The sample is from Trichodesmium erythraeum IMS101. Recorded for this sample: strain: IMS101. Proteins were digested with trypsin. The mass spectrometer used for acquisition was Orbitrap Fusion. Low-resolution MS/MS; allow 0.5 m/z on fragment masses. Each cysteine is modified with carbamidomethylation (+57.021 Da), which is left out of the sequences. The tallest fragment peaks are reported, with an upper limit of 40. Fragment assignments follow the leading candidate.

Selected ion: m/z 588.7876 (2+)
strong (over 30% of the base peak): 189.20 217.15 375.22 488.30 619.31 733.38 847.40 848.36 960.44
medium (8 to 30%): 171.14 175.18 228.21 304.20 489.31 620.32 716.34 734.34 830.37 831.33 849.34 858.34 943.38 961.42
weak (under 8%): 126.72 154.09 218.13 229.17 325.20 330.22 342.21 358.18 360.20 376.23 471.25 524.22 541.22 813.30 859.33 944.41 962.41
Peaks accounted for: 847.40 = y7; 733.38 = y6; 217.15 = b2; 960.44 = y8; 488.30 = y4; 189.20 = a2; 848.36 = y7+i; 619.31 = y5; 375.22 = y3; 961.42 = y8+i; 175.18 = y1; 734.34 = y6+i; 830.37 = y7-NH3; 620.32 = y5+i; 489.31 = y4+i; 716.34 = y6-NH3; 831.33 = y7-NH3+i; 304.20 = y2; 541.22 = b5-NH3; 330.22 = b3; 376.23 = y3+i; 471.25 = y4-NH3
Possible sequences:
#1 SELNNMLAER, probability 99%
Mods: none
Calculated monoisotopic mass: 1175.5605 Da
Mass error: +0.1 ppm
Protein: ATP-dependent Clp protease proteolytic subunit (clpP, Q116I0)
Residues: 151-160